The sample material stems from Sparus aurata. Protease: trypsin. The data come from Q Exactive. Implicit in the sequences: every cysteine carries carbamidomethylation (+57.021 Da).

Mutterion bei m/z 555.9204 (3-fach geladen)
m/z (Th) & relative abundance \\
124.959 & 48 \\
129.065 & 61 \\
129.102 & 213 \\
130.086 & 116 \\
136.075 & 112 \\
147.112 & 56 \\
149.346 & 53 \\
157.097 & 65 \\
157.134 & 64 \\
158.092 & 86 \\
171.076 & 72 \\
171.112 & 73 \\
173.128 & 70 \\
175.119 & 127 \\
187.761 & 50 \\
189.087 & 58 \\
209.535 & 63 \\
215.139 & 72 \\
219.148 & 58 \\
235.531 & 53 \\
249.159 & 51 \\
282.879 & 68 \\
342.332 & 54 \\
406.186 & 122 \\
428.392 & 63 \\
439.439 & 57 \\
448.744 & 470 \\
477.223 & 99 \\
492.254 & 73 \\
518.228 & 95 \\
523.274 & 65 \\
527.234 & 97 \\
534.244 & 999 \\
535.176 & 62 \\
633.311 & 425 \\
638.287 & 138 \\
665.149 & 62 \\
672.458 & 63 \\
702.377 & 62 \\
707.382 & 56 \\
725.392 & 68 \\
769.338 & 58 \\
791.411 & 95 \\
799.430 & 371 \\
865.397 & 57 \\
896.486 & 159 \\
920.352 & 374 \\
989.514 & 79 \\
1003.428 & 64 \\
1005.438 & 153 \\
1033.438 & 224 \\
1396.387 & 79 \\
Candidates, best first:
* TRDCNTDGLVGAACR - 90%
Modifications: only the fixed ones
Matched intensity: 42%
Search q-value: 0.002
Measured neutral mass: 1664.739 Da
Order not shown by the fragments: T1-G8, A13-C14
Fragment assignments: 158.092 -> y_1-NH3; 175.119 -> y_1; 406.186 -> y_3; 477.223 -> y_4; 534.244 -> y_5; 633.311 -> y_6; 638.287 -> y_12-H2O++; 920.352 -> b_8; 1005.438 -> a_9; 1033.438 -> b_9